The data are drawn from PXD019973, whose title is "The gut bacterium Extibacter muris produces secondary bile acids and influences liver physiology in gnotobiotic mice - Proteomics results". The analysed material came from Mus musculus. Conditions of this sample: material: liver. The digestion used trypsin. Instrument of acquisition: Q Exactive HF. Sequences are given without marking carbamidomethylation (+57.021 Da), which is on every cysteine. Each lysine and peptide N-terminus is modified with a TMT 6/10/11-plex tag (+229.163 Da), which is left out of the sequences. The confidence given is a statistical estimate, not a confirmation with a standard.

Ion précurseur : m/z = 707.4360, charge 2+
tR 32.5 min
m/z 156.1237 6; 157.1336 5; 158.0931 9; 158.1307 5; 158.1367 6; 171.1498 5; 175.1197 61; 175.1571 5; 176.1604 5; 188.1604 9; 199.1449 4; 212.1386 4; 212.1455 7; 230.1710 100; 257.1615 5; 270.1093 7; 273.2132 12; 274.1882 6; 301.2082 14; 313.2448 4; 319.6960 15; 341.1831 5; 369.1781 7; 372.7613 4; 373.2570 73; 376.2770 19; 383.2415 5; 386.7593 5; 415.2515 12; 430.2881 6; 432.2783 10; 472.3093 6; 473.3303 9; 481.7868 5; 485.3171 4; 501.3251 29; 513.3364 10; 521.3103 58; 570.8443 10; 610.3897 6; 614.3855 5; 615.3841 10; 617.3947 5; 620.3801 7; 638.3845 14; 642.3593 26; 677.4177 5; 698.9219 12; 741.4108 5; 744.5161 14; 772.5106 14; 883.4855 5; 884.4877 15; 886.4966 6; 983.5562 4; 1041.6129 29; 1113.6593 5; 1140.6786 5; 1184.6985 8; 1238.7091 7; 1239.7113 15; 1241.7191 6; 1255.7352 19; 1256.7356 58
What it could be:
1) ANKPGDVVR (prob. 99%)
Modified residues: only the fixed ones | Molecular formula: C56[13C]8H110N16[15N]2O17 | Monoisotopic mass: 1412.8505 Da | Backbone bonds with an ion: 6 of 8 | From protein: Cytosol aminopeptidase (Lap3, Q9CPY7) | Residues: 343-351 | Neutral mass: 1412.857 Da | Residues whose order the peaks leave open: P4-D6
What each peak is:
y1-NH3 158.0931
int(VV-CO) 171.1498
y1 175.1197
int(VV) 199.1449
cleaved tag 230.1710
y2-NH3 257.1615
int(PGD) 270.1093
a1 273.2132
y2 274.1882
b1 301.2082
int(PGDV) 369.1781
y3 373.2570
b2 415.2515
int(NK) 472.3093
b6²⁺ 521.3103
b7²⁺ 570.8443
b8²⁺ 620.3801
y6 642.3593
p-NH3²⁺ 698.9219
a3 744.5161
b3 772.5106
b6 1041.6129
y8 1113.6593
b7 1140.6786